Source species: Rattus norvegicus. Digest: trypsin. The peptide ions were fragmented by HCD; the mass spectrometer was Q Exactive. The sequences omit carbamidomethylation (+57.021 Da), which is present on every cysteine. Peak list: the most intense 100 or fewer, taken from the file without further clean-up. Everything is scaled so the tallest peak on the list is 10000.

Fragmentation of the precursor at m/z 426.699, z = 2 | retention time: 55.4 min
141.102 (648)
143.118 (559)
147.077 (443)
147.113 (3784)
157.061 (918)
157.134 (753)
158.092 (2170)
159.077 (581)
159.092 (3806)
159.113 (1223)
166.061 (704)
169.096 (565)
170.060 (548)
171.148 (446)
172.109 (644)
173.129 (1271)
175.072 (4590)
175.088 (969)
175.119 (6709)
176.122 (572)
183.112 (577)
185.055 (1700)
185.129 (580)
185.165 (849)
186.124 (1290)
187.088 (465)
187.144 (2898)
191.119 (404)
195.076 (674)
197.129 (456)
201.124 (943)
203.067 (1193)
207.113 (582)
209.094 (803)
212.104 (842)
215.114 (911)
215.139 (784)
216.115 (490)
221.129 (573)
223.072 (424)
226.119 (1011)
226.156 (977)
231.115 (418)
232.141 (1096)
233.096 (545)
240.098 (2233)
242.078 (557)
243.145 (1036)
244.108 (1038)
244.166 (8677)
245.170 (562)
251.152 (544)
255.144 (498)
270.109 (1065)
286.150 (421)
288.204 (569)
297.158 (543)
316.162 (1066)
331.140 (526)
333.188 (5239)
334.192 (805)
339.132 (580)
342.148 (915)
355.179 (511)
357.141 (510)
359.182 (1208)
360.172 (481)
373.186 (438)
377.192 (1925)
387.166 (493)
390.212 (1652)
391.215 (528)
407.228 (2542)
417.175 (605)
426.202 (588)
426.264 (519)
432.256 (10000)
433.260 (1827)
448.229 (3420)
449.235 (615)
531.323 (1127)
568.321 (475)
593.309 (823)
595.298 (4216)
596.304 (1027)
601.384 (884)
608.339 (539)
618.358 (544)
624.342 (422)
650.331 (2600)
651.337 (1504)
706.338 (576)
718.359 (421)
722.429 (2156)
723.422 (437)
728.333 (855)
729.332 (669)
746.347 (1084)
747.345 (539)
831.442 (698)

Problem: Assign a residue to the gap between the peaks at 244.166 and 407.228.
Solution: For a gap of 163.062, the match is tyrosine (Y), with residue mass 163.063.

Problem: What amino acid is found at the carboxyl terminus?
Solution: Lysine [K].

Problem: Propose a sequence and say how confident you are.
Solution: DSGWYPK
Est. probability: 95%
Close rivals: n/a

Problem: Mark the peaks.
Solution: {"244.166": "y2", "175.072": "a2", "159.092": "immonium W", "147.113": "y1", "650.331": "y5", "407.228": "y3", "185.055": "b2-H2O", "651.337": "y5 isotope", "203.067": "b2", "226.156": "y2-H2O", "593.309": "y4", "245.170": "y2 isotope", "242.078": "b3-H2O", "297.158": "y4++", "331.140": "SGW internal"}

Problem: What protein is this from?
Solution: 3-oxoacyl-[acyl-carrier-protein] synthase, mitochondrial (Oxsm, G3V6R7), residues 129 to 135.

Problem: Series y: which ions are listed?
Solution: y1, y2, y3, y4 and y5.

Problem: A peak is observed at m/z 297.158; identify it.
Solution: You are looking at y4++ at m/z 297.158, which corresponds to the last 4 residues (WYPK), charge 2+.

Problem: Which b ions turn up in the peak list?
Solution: b2.